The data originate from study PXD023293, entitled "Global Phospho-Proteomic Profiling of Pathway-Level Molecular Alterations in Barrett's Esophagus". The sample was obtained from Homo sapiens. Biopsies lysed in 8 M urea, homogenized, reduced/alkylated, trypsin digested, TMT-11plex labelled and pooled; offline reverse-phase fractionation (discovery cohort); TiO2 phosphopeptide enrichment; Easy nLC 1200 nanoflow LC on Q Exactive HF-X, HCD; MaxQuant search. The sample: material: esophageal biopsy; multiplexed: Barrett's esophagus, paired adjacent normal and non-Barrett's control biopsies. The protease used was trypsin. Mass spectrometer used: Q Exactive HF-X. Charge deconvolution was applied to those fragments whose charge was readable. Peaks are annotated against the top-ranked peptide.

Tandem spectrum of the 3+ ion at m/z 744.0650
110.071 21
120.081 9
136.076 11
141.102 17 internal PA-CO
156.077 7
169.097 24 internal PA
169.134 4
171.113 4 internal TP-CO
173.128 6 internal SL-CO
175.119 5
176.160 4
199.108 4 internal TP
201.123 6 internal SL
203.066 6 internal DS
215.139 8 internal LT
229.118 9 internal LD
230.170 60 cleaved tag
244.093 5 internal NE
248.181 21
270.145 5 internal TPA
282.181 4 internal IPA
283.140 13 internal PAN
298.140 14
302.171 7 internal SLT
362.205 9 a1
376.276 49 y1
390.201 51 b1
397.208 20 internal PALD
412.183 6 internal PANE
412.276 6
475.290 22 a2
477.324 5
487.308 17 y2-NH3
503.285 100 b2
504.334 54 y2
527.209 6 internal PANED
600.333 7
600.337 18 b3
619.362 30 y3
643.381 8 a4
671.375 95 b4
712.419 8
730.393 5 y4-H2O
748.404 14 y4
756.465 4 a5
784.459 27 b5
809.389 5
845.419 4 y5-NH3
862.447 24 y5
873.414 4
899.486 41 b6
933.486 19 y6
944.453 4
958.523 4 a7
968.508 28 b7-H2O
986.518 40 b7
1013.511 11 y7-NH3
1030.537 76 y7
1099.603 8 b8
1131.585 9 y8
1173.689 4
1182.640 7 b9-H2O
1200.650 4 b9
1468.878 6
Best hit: [TMT6plex]-C[Carbamidomethyl]IPALDSLTPANEDQK[TMT6plex]
Confidence: 99%
Modifications: a TMT 6/10/11-plex tag on the N-terminus, carbamidomethylation on C1 and a TMT 6/10/11-plex tag on K16; Theoretical neutral mass: 2229.1717 Da; Error: +0.7 ppm; Bonds covered: 15 of 15; Source protein: 60 kDa heat shock protein, mitochondrial (HSPD1, P10809)